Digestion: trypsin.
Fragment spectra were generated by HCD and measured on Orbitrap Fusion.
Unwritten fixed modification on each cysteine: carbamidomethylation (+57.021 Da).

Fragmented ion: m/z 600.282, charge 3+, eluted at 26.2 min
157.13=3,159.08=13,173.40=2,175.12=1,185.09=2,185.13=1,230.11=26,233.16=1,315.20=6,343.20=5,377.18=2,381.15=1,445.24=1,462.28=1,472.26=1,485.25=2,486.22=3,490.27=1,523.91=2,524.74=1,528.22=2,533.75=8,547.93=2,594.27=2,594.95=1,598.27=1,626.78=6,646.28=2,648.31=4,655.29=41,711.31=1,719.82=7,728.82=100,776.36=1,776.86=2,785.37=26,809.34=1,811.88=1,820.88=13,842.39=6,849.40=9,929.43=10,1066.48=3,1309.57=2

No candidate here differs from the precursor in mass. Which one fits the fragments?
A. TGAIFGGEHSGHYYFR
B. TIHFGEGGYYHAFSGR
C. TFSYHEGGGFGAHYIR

A (TGAIFGGEHSGHYYFR). The b and y ions that match come to 19 for A, 2 for B and 2 for C.

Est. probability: 0.99
Ions assigned: 157.13 -> int. AI-CO | 159.08 -> b2 | 175.12 -> y1 | 185.13 -> int. AI | 230.11 -> b3 | 315.20 -> a4 | 343.20 -> b4 | 381.15 -> int. GGEH | 472.26 -> b5-H2O | 485.25 -> y3 | 490.27 -> b5 | 523.91 -> y13+++ | 524.74 -> y8-H2O++ | 533.75 -> y8++ | 594.27 -> prec-H2O+++ | 598.27 -> y9++ | 626.78 -> y10++ | 646.28 -> y11-H2O++ | 648.31 -> y4 | 655.29 -> y11++ | 719.82 -> y12-H2O++ | 728.82 -> y12++ | 776.36 -> y13-H2O++ | 776.86 -> y13-H2O++ M+1 | 785.37 -> y5 | 811.88 -> y14-H2O++ | 820.88 -> y14++ | 842.39 -> y6 | 849.40 -> y15++ | 929.43 -> y7 | 1066.48 -> y8 | 1309.57 -> y11